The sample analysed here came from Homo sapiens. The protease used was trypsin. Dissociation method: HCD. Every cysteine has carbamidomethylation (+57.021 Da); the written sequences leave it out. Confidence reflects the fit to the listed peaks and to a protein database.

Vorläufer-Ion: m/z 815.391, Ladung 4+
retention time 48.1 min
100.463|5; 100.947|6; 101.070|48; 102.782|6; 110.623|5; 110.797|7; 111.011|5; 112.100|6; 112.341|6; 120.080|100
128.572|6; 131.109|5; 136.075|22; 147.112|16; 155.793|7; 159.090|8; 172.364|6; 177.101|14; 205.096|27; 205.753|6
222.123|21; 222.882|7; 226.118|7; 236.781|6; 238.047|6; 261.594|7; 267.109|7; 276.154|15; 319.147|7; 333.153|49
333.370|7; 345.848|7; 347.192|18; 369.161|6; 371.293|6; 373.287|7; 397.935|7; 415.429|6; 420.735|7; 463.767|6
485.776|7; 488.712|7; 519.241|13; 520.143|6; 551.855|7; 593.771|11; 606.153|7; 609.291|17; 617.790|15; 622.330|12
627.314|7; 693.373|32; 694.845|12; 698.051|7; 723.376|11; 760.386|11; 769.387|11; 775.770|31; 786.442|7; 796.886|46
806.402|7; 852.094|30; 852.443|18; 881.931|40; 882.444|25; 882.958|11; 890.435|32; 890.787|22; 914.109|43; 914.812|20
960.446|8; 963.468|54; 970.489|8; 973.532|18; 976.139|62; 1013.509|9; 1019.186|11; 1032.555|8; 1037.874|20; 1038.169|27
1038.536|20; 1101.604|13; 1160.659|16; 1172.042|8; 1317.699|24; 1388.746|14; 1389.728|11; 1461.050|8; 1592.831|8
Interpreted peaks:
m/z 147.112: y1 +K
m/z 276.154: y2 +E
m/z 347.192: y3 +A
m/z 622.330: y5 +QF
m/z 723.376: y6 +T
m/z 694.845: y12++
m/z 796.886: y14++ +GF
m/z 881.931: y16++ +GL
m/z 963.468: y17++ +Y
m/z 852.094: y23+++
m/z 890.435: y24+++ +D
m/z 914.109: y25+++ +A
m/z 976.139: y26+++ +W
m/z 205.096: b2 +FG
m/z 333.153: b3 +Q
m/z 519.241: b4 +W
m/z 617.790: b11++
m/z 1038.169: b28+++
m/z 177.101: a2
m/z 101.070: imm. Q
m/z 120.080: imm. F
m/z 136.075: imm. Y
m/z 159.090: imm. W
Sequence: FGQWADSRANTVYGLGFASEQHLTQFAEK 99%
Monoisotopic mass: 3257.5530 Da
Matched intensity: 51%
Protein: Homer protein homolog 3 (HOMER3, Q9NSC5)
Taxon: Homo sapiens
Precursor neutral mass: 3257.535 Da